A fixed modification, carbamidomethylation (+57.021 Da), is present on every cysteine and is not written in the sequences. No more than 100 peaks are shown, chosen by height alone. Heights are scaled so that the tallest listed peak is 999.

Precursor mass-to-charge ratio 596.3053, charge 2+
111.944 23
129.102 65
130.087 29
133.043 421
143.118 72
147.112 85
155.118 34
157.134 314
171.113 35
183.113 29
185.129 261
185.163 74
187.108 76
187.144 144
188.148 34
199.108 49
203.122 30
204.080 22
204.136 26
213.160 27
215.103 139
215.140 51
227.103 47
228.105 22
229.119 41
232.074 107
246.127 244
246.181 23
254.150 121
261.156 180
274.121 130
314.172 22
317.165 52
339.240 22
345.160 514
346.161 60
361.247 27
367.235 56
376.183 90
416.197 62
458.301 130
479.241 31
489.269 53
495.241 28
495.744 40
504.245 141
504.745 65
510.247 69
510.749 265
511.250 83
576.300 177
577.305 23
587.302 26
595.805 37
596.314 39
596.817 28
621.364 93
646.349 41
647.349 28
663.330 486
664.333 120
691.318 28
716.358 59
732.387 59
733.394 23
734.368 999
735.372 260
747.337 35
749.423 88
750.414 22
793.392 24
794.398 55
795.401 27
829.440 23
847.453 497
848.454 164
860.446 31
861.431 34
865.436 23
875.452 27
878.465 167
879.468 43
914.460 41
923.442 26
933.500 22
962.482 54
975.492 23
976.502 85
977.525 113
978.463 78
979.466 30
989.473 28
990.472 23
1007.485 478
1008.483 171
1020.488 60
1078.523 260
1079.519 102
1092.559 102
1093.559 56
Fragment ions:
147.112,y1 +K
204.136,y2 +G
261.156,y3 +G
376.183,y4 +D
489.269,y5 +L
576.300,y6 +S
663.330,y7 +S
734.368,y8 +A
847.453,y9 +L
1007.485,y10 +C
504.245,y10^2
1078.523,y11 +A
185.129,b2 +IA
345.160,b3 +C
129.102,y1-H2O
130.087,y1-NH3
187.108,y2-NH3
716.358,y8-H2O
829.440,y9-H2O
989.473,y10-H2O
495.241,y10-H2O^2
157.134,a2
317.165,a3
587.302,precursor-H2O^2
204.080,int(AC-CO)
229.119,int(LD)
232.074,int(AC)
246.127,int(CL-CO)
274.121,int(CL)
416.197,int(ACLA)
133.043,Imm-C(cam)
346.161,b3+i
504.745,y10^2+i
577.305,y6+i
664.333,y7+i
735.372,y8+i
848.454,y9+i
990.472,y10-H2O+i
1008.483,y10+i
1079.519,y11+i
Match: IACLASSLDGGK (0.99)
Mods: only the fixed ones
Calculated mass: 1190.5965 Da
Error: -0.4 ppm
Share of listed intensity explained: 68%
Measured neutral mass: 1190.596 Da
Residues the ladder does not order: none

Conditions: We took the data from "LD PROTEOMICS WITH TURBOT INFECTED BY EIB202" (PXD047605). The sample analysed here came from Scophthalmus maximus. Experimental condition: material: liver lipid droplets; time: 48 hours post-injection; treatment: PBS injection (control). Protein digestion was performed with trypsin. Instrument and fragmentation method: Q Exactive HF, HCD.